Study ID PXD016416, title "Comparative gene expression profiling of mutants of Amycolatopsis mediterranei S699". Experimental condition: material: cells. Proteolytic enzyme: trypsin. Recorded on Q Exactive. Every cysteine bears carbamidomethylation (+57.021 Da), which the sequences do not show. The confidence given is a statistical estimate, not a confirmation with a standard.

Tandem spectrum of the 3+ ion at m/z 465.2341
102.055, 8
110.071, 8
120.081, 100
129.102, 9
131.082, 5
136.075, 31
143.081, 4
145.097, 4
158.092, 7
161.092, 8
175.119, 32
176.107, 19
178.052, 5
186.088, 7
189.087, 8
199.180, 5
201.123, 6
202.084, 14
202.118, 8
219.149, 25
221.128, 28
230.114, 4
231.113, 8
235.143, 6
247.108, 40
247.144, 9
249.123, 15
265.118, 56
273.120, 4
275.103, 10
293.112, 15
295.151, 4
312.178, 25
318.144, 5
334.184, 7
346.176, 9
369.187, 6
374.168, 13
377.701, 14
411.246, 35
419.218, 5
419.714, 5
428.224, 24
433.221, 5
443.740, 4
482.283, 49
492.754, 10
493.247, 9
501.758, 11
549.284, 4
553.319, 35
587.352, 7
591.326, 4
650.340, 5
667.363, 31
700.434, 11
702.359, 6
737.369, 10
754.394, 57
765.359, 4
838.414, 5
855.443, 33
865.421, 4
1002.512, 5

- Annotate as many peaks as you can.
  y1 at 175.119 | y2 at 312.178 | y3 at 411.246 | y4 at 482.283 | y5 at 553.319 | y6 at 667.363 | y6^2 at 334.184 | y7 at 754.394 | y7^2 at 377.701 | y8 at 855.443 | y8^2 at 428.224 | y9 at 1002.512 | y9^2 at 501.758 | b2 at 293.112 | y1-17 at 158.092 | y2-17 at 295.151 | y6-17 at 650.340 | y7-17 at 737.369 | y7-17^2 at 369.187 | y8-17 at 838.414 | y8-18^2 at 419.218 | y8-17^2 at 419.714 | y9-18^2 at 492.754 | y9-17^2 at 493.247 | b2-18 at 275.103 | b3-18 at 374.168 | a1 at 102.055 | a2 at 265.118 | int(AA) at 143.081 | int(TS-28) at 161.092 | int(NA) at 186.088 | int(TS) at 189.087 | int(SN) at 202.084 | int(VF-28) at 219.149 | int(FT-28) at 221.128 | int(FT-18) at 231.113 | int(VF) at 247.144 | int(FT) at 249.123 | int(SNA) at 273.120 | imm(H) at 110.071 | imm(F) at 120.081 | imm(Y) at 136.075

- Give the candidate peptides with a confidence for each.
  - EYVFTSNAAVHR: almost certain